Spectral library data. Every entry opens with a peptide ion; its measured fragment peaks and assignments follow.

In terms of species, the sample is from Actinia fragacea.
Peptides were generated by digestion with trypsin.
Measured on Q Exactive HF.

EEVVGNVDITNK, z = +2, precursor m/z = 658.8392
{"mz": 120.080, "int": 333}; {"mz": 129.102, "int": 388} [y1-H2O+]; {"mz": 136.075, "int": 214}
{"mz": 147.112, "int": 302} [y1+]; {"mz": 157.133, "int": 791}; {"mz": 171.148, "int": 325}
{"mz": 183.148, "int": 347}; {"mz": 185.128, "int": 776}; {"mz": 201.122, "int": 300}
{"mz": 211.143, "int": 340}; {"mz": 223.107, "int": 408}; {"mz": 227.101, "int": 222}
{"mz": 228.133, "int": 380}; {"mz": 229.117, "int": 247}; {"mz": 231.096, "int": 303} [a2+]
{"mz": 241.081, "int": 206} [b2-H2O+]; {"mz": 244.164, "int": 386}; {"mz": 251.101, "int": 209}
{"mz": 259.091, "int": 679} [b2+]; {"mz": 301.185, "int": 831}; {"mz": 312.154, "int": 206}
{"mz": 314.169, "int": 634}; {"mz": 327.201, "int": 265}; {"mz": 331.195, "int": 223}
{"mz": 340.148, "int": 370} [b3-H2O+]; {"mz": 357.175, "int": 213}; {"mz": 358.158, "int": 262} [b3+]
{"mz": 362.201, "int": 295} [y3+]; {"mz": 413.238, "int": 231}; {"mz": 415.231, "int": 249}
{"mz": 448.253, "int": 999}; {"mz": 459.242, "int": 411}; {"mz": 500.280, "int": 440}
{"mz": 590.309, "int": 221} [y5+]; {"mz": 805.399, "int": 741}; {"mz": 860.441, "int": 795} [y8+]
{"mz": 904.468, "int": 655}; {"mz": 959.509, "int": 376} [y9+]; {"mz": 1003.537, "int": 237}
{"mz": 1132.578, "int": 198}
Confidence: 0.99

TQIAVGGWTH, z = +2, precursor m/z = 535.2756
{"mz": 101.071, "int": 71} [immonium Q]; {"mz": 102.055, "int": 76}; {"mz": 104.053, "int": 77}
{"mz": 110.071, "int": 177} [immonium H]; {"mz": 119.081, "int": 407}; {"mz": 120.080, "int": 357}
{"mz": 129.102, "int": 125}; {"mz": 136.075, "int": 397}; {"mz": 143.117, "int": 169} [AV-CO internal]
{"mz": 150.058, "int": 161}; {"mz": 156.076, "int": 382} [y1+]; {"mz": 159.091, "int": 80} [immonium W]
{"mz": 169.096, "int": 63}; {"mz": 171.112, "int": 77} [AV internal]; {"mz": 175.070, "int": 92}
{"mz": 175.118, "int": 93}; {"mz": 195.076, "int": 179}; {"mz": 201.122, "int": 68}
{"mz": 202.117, "int": 66} [a2+]; {"mz": 205.096, "int": 84}; {"mz": 212.102, "int": 82} [b2-H2O+]
{"mz": 230.112, "int": 999} [b2+]; {"mz": 235.118, "int": 62}; {"mz": 239.113, "int": 62} [y2-H2O+]
{"mz": 257.123, "int": 286} [y2+]; {"mz": 271.138, "int": 69}; {"mz": 272.087, "int": 81}
{"mz": 343.196, "int": 141} [b3+]; {"mz": 427.191, "int": 112}; {"mz": 451.263, "int": 62}
{"mz": 500.221, "int": 63} [y4+]; {"mz": 557.243, "int": 269} [y5+]; {"mz": 570.283, "int": 92}
{"mz": 656.311, "int": 175} [y6+]; {"mz": 680.333, "int": 84}; {"mz": 681.315, "int": 204}
{"mz": 727.348, "int": 293} [y7+]; {"mz": 756.345, "int": 77}; {"mz": 840.431, "int": 233} [y8+]
{"mz": 867.414, "int": 91}
Confidence: 0.99